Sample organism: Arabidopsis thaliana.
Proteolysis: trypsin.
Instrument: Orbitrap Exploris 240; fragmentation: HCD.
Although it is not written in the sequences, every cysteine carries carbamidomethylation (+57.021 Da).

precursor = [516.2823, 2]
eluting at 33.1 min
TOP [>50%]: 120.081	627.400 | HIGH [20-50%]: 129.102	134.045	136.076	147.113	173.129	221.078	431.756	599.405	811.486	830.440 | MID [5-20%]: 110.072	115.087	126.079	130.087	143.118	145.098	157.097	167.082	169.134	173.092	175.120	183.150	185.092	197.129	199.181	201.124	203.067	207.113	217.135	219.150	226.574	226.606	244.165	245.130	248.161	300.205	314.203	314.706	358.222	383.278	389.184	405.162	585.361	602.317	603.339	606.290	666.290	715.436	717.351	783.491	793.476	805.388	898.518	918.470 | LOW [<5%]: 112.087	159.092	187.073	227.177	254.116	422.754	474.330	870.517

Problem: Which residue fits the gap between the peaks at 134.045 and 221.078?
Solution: The gap amounts to 87.033; the matching residue is serine (S) at residue mass 87.032.

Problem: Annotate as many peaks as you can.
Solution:
ion	m/z
imm R-17	112.087
imm F	120.081
y1	134.045
internal PS-28	157.097
internal PS-18	167.082
internal PS	185.092
a2	199.181
y2-18	203.067
internal PF-28	217.135
y2	221.078
b2	227.177
internal PF	245.130
b5^2	314.203
b3	383.278
y4	405.162
a5	599.405
b5	627.400
a7	783.491
b7-18	793.476
y7	805.388
b7	811.486
a8	870.517
b8	898.518
y8	918.470

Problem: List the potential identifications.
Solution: LLRPFPSSD
ID confidence: 0.99